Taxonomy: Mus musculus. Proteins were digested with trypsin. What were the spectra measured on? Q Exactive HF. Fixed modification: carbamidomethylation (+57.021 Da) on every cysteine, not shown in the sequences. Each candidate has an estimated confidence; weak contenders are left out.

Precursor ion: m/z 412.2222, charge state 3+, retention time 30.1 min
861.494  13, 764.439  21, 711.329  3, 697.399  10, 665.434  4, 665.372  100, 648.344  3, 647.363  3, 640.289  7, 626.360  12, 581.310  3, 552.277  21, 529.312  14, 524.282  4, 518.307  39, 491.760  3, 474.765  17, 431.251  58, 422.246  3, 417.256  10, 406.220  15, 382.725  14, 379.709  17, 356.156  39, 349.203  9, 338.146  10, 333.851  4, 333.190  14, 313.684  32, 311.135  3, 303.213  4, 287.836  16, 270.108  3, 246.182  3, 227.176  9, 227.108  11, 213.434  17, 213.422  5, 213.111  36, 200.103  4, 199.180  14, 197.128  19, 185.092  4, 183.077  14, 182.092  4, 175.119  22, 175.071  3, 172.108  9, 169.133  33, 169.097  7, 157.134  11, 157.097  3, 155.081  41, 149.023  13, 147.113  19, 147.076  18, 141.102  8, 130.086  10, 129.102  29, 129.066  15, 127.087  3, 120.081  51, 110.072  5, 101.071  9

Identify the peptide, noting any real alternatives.
QASSPVFTNKR - 99%

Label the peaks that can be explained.
ion	m/z
a1	101.071
Imm-F	120.081
internal-SS-CO	147.076
internal-SP-CO	157.097
internal-PV-CO	169.133
a2	172.108
internal-SS	175.071
y1	175.119
b2-H2O	182.092
b2-NH3	183.077
internal-SP	185.092
internal-PV	197.128
b2	200.103
b3-NH3	270.108
y2	303.213
y5++	333.190
b4-H2O	356.156
y6++	382.725
prec-H2O+++	406.220
y3	417.256
y7-H2O++	422.246
y7++	431.251
y8++	474.765
y4	518.307
b6-H2O	552.277
y5-H2O	647.363
y5-NH3	648.344
y5	665.372
y6	764.439
y7	861.494

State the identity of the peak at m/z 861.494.
That's y7 at m/z 861.494, in other words the last 7 residues (PVFTNKR), charge 1+.